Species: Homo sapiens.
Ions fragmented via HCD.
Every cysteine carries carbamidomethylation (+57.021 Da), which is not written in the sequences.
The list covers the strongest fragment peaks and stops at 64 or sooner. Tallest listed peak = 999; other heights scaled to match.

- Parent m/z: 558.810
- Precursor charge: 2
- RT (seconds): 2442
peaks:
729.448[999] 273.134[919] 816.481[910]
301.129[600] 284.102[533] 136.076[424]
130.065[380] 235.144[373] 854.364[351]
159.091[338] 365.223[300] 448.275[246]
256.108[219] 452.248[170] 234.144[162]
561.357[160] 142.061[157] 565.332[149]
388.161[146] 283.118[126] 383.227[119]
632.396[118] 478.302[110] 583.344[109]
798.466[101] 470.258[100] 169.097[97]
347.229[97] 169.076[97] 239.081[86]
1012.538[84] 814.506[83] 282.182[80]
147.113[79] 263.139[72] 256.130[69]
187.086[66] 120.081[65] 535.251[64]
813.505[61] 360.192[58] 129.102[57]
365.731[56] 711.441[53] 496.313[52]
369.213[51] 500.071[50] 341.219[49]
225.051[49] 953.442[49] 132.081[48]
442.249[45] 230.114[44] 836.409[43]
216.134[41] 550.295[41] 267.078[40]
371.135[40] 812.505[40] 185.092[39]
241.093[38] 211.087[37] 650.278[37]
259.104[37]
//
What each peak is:
m/z 147.113: y1
m/z 234.144: y2
m/z 347.229: y3
m/z 448.275: y4
m/z 561.357: y5
m/z 632.396: y6
m/z 729.448: y7
m/z 816.481: y8
m/z 301.129: b2
m/z 388.161: b3
m/z 129.102: y1-18
m/z 216.134: y2-18
m/z 711.441: y7-18
m/z 798.466: y8-18
m/z 283.118: b2-18
m/z 284.102: b2-17
m/z 371.135: b3-17
m/z 273.134: a2
m/z 550.295: precursor-17(2+)
m/z 169.097: internal PA
m/z 185.092: internal SP
m/z 256.130: internal SPA
m/z 282.182: internal PAL
m/z 369.213: internal SPAL
m/z 383.227: internal PALT
m/z 496.313: internal PALTI
m/z 583.344: internal PALTIS
m/z 159.091: immonium W
Plausible peptides:
  NWSPALTISK: probable
Mods: none | Cleavages seen: 8 of 9